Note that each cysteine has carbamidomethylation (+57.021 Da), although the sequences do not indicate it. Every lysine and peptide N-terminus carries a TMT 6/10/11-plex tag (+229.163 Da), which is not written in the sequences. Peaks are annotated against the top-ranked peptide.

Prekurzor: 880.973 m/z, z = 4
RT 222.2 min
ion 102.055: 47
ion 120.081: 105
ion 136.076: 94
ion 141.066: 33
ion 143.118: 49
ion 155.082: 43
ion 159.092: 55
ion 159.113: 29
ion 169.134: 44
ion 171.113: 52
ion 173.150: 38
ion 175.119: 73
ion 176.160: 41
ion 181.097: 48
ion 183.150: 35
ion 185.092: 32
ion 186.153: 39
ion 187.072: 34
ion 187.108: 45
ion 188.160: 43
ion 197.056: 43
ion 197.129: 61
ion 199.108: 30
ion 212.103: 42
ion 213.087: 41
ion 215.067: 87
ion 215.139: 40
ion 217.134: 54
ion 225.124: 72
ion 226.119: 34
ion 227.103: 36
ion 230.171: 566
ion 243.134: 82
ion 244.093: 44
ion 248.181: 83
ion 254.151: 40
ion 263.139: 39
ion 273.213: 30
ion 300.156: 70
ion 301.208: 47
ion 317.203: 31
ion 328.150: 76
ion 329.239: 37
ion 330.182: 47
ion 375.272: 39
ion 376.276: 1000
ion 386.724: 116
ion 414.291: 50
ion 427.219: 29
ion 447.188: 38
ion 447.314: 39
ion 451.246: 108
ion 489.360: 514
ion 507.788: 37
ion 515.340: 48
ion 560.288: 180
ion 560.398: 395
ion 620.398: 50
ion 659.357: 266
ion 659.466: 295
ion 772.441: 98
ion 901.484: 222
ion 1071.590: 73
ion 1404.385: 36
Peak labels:
mz,ion
102.055,immonium E
120.081,immonium F
143.118,int LG-CO
159.113,int SV-CO
169.134,int VP-CO
171.113,int LG
185.092,int DP-CO
187.072,int AD
187.108,int SV
197.129,int VP
213.087,int DP
215.139,int TI
225.124,int IE-H2O
230.171,intact tag
243.134,int IE
244.093,int GAD
254.151,int GVP
300.156,int ELG
317.203,b1
376.276,y1
447.188,int PFSD
489.360,y2
560.288,b4
560.398,y3
659.357,b5
659.466,y4
772.441,b6
901.484,b7
1071.590,b9
Best match: SGADVIELGVPFSDPM[Oxidation]ADGSTIEAASVVAIK (90%)
Mods: oxidation on M16; Formula: C149[13C]8H256N34[15N]2O52S; Theoretical neutral mass: 3519.8424 Da; Matched intensity: 72%; From protein: Tryptophan synthase (EMIHUDRAFT_427526, R1C2B5); Taxon: Emiliania huxleyi

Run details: Origin (species): Emiliania huxleyi. Enzyme used for proteolysis: trypsin. Which instrument and fragmentation? Q Exactive HF and HCD.